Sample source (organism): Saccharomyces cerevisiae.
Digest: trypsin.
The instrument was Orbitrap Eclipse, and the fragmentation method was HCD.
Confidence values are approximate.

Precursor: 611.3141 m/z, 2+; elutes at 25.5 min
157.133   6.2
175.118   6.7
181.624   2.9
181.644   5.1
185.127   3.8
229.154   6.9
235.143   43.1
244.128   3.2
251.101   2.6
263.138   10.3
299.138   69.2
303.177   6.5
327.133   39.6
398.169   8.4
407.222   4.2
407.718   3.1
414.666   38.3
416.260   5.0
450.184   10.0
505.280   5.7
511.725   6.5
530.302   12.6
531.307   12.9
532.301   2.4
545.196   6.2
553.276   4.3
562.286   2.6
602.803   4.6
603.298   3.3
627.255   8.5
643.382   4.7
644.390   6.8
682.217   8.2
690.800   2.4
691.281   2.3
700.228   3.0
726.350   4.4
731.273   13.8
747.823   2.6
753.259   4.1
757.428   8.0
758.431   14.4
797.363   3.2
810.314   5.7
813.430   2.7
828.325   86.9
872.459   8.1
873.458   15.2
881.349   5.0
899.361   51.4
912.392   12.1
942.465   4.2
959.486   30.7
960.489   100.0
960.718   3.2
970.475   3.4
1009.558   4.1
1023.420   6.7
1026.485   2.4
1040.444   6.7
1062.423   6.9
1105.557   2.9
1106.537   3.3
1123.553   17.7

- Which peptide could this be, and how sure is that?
  VYSDNLNLQR
Reliability: almost certain, 99%

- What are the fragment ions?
  175.118 [y1], 303.177 [y2], 416.260 [y3], 530.302 [y4], 643.382 [y5], 757.428 [y6], 872.459 [y7], 959.486 [y8], 263.138 [b2], 942.465 [y8-NH3], 235.143 [a2], 602.803 [precursor-NH3^2]

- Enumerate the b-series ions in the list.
  b2.